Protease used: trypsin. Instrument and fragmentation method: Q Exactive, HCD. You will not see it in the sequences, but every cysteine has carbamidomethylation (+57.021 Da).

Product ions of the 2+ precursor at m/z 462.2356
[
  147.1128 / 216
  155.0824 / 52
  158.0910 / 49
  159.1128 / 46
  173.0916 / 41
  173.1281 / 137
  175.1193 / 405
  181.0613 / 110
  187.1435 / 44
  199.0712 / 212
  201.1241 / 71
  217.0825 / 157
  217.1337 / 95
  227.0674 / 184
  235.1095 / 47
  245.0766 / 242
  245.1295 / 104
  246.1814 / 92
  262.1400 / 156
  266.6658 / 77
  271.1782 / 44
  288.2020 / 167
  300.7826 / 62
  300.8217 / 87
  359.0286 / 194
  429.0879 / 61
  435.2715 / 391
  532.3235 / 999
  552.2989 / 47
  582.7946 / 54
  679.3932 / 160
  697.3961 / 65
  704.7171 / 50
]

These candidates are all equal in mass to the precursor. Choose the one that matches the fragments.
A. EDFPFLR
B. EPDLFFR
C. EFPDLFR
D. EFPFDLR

Answer: A
Looking at matched b and y ions, we get 7 for A, 1 for B, 2 for C and 2 for D.

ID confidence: 0.98
Ions assigned:
175.1193 → y1
288.2020 → y2
435.2715 → y3
532.3235 → y4
266.6658 → y4++
679.3932 → y5
245.0766 → b2
158.0910 → y1-NH3
271.1782 → y2-NH3
227.0674 → b2-H2O
217.0825 → a2
217.1337 → int(FP-CO)
245.1295 → int(FP)